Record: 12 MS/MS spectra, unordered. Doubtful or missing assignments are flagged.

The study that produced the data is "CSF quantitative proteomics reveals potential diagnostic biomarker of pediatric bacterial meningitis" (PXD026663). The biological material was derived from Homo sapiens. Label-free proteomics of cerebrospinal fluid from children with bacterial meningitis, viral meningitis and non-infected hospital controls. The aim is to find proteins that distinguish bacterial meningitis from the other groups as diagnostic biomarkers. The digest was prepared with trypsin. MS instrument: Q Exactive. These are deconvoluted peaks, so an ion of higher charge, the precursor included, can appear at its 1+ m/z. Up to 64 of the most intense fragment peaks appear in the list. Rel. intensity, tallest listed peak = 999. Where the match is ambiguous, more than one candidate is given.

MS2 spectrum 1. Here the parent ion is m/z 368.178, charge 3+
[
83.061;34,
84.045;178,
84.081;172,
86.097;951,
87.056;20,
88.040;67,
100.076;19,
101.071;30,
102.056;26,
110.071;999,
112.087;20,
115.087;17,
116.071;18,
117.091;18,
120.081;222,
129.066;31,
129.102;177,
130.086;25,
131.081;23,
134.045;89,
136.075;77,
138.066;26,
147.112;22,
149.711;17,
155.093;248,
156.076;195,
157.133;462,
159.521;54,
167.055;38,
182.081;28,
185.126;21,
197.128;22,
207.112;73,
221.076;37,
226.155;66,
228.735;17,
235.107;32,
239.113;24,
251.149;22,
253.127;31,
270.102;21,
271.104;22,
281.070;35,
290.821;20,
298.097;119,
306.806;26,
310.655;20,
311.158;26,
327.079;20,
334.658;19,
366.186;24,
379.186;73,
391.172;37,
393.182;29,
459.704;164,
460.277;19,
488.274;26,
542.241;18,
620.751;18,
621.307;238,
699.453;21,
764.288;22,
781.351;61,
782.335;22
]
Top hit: AIHC[+57.0215]PRPHD
Est. probability: 55%
Measured neutral mass: 1101.512 Da
Labelled peaks: 134.05 y1 +D, 271.10 y2 +H, 621.31 y5 +PRP, 311.16 y5^2+, 781.35 y6 +C[+57.0215], 391.17 y6^2+, 459.70 y7^2+ +H, 306.81 y7^3+, 185.13 b2 +AI, 157.13 a2, 251.15 int IH, 270.10 int HC[+57.0215]-CO, 298.10 int HC[+57.0215], 488.27 int PRPH, 86.10 immonium L/I, 88.04 immonium D, 110.07 immonium H, 112.09 immonium R-NH3

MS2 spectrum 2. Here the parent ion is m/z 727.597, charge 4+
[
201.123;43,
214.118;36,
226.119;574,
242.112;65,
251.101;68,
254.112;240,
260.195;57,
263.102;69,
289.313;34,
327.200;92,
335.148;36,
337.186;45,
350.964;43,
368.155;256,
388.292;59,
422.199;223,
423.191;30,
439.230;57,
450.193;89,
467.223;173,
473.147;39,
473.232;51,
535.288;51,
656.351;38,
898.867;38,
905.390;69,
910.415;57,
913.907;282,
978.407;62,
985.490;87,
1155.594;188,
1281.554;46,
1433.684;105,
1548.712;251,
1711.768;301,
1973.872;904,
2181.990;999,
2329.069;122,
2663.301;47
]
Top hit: N[-17.0265]GVNVISGPIFDYDYDGLHDTEDKIK
Est. probability: 35%
Other candidates: NGVN[-17.0265]VISGPIFDYDYDGLHDTEDKIK (5%)
Positional isomers that this scan does not fully resolve.
Measured neutral mass: 2906.359 Da
Labelled peaks under the best match: 260.20 y2 +IK, 388.29 y3 +K, 985.49 y8, 1155.59 y10 +GL, 1433.68 y12 +YD, 1548.71 y13 +D, 1711.77 y14 +Y, 913.91 y15^2+ +D, 1973.87 y16 +F, 254.11 b3 +N[-17.0265]GV, 368.16 b4 +N, 467.22 b5 +V, 905.39 y15-NH3^2+, 450.19 b5-NH3, 226.12 a3, 439.23 a5, 201.12 int IS, 214.12 int VN, 242.11 int SGP, 263.10 int FD, 327.20 int NVI

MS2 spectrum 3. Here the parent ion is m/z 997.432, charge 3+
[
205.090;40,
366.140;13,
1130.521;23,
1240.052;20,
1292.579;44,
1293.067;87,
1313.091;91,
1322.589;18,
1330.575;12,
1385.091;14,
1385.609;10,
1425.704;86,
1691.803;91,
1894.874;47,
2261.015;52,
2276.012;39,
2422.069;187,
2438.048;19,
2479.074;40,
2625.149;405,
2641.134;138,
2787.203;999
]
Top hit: not identified
Measured neutral mass: 2989.274 Da

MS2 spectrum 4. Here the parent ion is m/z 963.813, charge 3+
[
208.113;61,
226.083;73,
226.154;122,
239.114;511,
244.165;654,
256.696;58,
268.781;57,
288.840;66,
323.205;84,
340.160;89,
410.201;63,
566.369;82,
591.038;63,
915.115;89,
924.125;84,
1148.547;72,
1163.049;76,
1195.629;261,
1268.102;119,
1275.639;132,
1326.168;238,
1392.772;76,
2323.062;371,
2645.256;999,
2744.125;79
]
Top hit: NASSVPSSFSPNTPLPSTSRGTGNSVDPK via the M+1 peak
Est. probability: 55%
Measured neutral mass: 2888.417 Da (M+1 peak)
Labelled peaks: 244.17 y2 +PK, 2645.26 b27, 226.15 y2-H2O, 410.20 int PNTP

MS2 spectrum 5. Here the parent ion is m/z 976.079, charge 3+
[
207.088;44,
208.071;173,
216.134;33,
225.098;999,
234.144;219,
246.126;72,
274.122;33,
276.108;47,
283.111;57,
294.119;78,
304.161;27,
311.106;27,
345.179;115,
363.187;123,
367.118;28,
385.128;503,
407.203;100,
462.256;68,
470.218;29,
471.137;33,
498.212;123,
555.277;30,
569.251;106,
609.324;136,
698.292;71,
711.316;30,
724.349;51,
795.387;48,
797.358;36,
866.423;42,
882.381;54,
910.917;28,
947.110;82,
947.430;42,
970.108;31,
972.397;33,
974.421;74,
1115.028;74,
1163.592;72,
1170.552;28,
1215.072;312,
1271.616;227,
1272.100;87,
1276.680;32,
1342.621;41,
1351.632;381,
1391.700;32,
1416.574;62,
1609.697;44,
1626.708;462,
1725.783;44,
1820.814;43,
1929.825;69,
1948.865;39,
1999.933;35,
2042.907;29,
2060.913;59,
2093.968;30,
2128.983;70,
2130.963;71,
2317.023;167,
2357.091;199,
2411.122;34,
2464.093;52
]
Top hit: M[+15.9949]YC[+57.0215]GADGEWLVPIGNC[+57.0215]LC[+57.0215]NAGHEER via the M+2 peak
Est. probability: 90%
Modifications: oxidation on M1, carbamidomethylation on C3, carbamidomethylation on C16 and carbamidomethylation on C18; Measured neutral mass: 2925.215 Da (M+2 peak)
Labelled peaks: 304.16 y2 +ER, 972.40 y8, 1416.57 y12, 1626.71 y14 +PI, 1725.78 y15 +V, 311.11 b2 +M[+15.9949]Y, 471.14 b3 +C[+57.0215], 1609.70 y14-NH3, 283.11 a2

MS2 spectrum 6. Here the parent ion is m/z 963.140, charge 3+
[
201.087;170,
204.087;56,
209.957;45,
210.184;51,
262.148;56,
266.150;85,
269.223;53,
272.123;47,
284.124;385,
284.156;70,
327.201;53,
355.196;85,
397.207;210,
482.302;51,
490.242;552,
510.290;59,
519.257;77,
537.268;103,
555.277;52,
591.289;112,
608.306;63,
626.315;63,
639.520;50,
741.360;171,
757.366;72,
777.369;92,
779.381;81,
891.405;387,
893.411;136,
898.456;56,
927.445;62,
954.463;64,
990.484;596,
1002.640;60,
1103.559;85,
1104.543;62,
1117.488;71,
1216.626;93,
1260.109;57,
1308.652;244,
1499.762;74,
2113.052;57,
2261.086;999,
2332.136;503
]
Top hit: EAAPSVAPSGLSGGGGAPGELIVNWTPMSR with a sodium ion in place of a proton (+21.982 Da) (unlocalised)
Est. probability: 40%
Measured neutral mass: 2886.398 Da
Labelled peaks: 262.15 y2 +SR, 490.24 y4 +PM, 591.29 y5 +T, 777.37 y6 +W, 891.41 y7 +N, 990.48 y8 +V, 1103.56 y9 +I, 954.46 y19^2+, 1216.63 y25^2+, 1260.11 y26^2+ +S, 1308.65 y27^2+ +P, 201.09 b2 +EA, 272.12 b3 +A, 555.28 b6 +PSV, 626.32 b7 +A, 537.27 b6-H2O, 608.31 b7-H2O, 327.20 int IVN, 355.20 int APSV

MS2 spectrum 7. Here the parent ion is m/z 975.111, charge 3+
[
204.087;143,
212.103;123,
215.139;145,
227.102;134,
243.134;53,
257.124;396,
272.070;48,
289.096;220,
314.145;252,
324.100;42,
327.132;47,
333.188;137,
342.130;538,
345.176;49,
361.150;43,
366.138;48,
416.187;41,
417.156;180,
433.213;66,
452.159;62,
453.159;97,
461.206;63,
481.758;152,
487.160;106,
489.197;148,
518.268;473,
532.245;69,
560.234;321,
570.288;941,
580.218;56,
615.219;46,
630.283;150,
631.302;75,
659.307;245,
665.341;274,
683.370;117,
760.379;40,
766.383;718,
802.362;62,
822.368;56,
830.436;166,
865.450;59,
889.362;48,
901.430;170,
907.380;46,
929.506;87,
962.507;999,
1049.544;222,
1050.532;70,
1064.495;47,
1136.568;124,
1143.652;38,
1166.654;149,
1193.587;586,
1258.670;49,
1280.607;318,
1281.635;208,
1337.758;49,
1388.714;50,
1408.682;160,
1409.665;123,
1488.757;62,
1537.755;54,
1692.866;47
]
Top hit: LIC[+57.0215]VTEVFMETSTMSTETEPFVENK via the M+1 peak
Est. probability: 40%
Measured neutral mass: 2922.311 Da (M+1 peak)
Labelled peaks: 1193.59 y10, 1280.61 y11 +S, 962.51 b8

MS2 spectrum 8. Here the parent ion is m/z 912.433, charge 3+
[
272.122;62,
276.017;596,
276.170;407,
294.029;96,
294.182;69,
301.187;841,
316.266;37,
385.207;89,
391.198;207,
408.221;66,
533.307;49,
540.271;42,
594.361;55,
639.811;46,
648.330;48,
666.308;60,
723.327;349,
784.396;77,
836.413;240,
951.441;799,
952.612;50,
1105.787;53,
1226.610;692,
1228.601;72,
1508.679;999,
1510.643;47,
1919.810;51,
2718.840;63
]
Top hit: not identified
Measured neutral mass: 2734.277 Da

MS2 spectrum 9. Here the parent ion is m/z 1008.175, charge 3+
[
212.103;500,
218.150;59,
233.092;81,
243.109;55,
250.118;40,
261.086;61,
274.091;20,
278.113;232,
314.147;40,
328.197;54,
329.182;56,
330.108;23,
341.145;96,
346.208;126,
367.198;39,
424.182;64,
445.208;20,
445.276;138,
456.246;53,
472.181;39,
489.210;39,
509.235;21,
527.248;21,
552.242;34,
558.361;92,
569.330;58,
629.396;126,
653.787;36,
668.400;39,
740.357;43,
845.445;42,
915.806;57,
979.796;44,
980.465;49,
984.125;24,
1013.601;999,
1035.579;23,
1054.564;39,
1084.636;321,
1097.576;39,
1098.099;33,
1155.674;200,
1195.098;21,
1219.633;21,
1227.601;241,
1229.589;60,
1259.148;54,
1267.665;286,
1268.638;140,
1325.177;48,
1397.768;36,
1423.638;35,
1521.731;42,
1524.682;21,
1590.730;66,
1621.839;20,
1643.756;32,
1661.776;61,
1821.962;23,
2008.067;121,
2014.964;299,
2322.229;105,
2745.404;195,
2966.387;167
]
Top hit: not identified
Measured neutral mass: 3021.503 Da

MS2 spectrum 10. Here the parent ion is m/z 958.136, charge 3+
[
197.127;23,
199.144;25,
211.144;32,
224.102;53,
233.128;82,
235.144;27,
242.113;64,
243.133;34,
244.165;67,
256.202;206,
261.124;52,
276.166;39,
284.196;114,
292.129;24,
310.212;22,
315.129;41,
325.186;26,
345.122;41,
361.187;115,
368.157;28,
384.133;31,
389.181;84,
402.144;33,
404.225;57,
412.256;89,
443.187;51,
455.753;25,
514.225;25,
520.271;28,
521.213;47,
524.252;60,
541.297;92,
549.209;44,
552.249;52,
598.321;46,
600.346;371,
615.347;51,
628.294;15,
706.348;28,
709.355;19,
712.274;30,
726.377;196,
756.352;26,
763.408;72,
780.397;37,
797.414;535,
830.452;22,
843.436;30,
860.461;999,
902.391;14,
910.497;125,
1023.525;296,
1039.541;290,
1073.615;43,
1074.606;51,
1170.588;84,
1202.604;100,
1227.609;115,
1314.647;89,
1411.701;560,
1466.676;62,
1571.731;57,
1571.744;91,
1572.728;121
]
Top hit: [+57.0215]-LLQEGQALEYVC[+57.0215]PSGFYPYPVQTR
Est. probability: 75%
Measured neutral mass: 2871.386 Da
Labelled peaks: 276.17 y2 +TR, 404.23 y3 +Q, 600.35 y5 +PV, 763.41 y6 +Y, 860.46 y7 +P, 1023.53 y8 +Y, 1170.59 y9 +F, 1227.61 y10 +G, 1314.65 y11 +S, 1411.70 y12 +P, 706.35 y12^2+, 1571.73 y13 +C[+57.0215], 284.20 b2 +[+57.0215]-LL, 412.26 b3 +Q, 541.30 b4 +E, 598.32 b5 +G, 726.38 b6 +Q, 797.41 b7 +A, 910.50 b8 +L, 1039.54 b9 +E, 1202.60 b10 +Y, 843.44 y7-NH3, 709.36 b6-NH3, 256.20 a2, 197.13 int PV, 224.10 int PSG-H2O, 233.13 int YP-CO, 242.11 int PSG, 243.13 int LE, 261.12 int YP, 292.13 int SGF, 315.13 int QEG, 325.19 int PVQ, 345.12 int C[+57.0215]PS, 368.16 int GFY, 389.18 int PSGF, 402.14 int C[+57.0215]PSG, 443.19 int QEGQ

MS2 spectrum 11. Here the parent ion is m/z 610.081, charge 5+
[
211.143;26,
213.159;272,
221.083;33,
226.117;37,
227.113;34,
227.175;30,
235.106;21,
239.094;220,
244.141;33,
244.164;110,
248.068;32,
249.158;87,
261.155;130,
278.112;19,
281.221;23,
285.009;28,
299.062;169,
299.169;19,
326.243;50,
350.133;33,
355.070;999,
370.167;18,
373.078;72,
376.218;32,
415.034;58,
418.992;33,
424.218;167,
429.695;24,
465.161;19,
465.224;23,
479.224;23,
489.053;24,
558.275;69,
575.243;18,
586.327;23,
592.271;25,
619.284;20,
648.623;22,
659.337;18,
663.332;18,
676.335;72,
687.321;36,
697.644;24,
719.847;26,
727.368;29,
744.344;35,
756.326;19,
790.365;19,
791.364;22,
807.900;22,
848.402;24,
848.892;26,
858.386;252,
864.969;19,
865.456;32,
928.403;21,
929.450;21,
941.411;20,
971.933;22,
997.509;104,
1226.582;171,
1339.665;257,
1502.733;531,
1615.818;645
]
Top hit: SRWQEGNVFSC[+57.0215]SVMHEALHN[+0.9840]HYTQK
Est. probability: 85%
Modifications: carbamidomethylation on C11 and deamidation on N20; Measured neutral mass: 3045.369 Da
Labelled peaks: 376.22 y3 +TQK, 676.34 y5 +HY, 226.12 y5^3+, 791.36 y6 +N[+0.9840], 848.40 y14^2+, 928.40 y15^2+ +C[+57.0215], 619.28 y15^3+, 971.93 y16^2+ +S, 244.14 b2 +SR, 558.28 b4 +WQ, 687.32 b5 +E, 744.34 b6 +G, 858.39 b7 +N, 429.70 b7^2+, 479.22 b8^2+ +V, 227.11 b2-NH3

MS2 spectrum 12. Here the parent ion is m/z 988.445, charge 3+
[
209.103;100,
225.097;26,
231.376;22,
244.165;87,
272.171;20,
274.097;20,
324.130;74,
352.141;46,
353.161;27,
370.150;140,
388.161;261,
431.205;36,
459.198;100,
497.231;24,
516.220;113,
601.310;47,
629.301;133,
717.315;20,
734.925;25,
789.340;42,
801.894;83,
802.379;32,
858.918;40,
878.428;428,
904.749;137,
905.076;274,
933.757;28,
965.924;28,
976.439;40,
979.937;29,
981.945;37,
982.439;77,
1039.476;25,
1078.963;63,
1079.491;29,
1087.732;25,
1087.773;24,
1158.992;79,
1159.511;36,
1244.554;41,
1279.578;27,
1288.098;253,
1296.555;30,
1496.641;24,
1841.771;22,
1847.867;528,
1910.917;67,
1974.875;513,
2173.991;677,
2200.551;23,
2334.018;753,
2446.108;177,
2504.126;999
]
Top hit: YSHAGIC[+57.0215]PNDMNPNLWVDAQSTC[+57.0215]RR via the M+1 peak
Est. probability: 90%
Modifications: carbamidomethylation on C7 and carbamidomethylation on C23; Measured neutral mass: 2962.313 Da (M+1 peak)
Labelled peaks: 878.43 y7, 497.23 y8^2+ +D, 801.89 y13^2+, 858.92 y14^2+ +N, 1847.87 y15 +M, 981.95 y16^2+ +D, 2173.99 y18 +PN, 2334.02 y19 +C[+57.0215], 2504.13 y21 +GI, 904.75 y23^3+ +HA, 933.76 y24^3+ +S, 388.16 b3 +YSH, 459.20 b4 +A, 516.22 b5 +G, 629.30 b6 +I, 789.34 b7 +C[+57.0215], 431.21 y7-NH3^2+, 1158.99 y19-NH3^2+, 1279.58 y22-NH3^2+, 370.15 b3-H2O, 601.31 a6, 982.44 p-NH3^3+, 209.10 int HA, 225.10 int SH, 905.08 y23^3+ isotope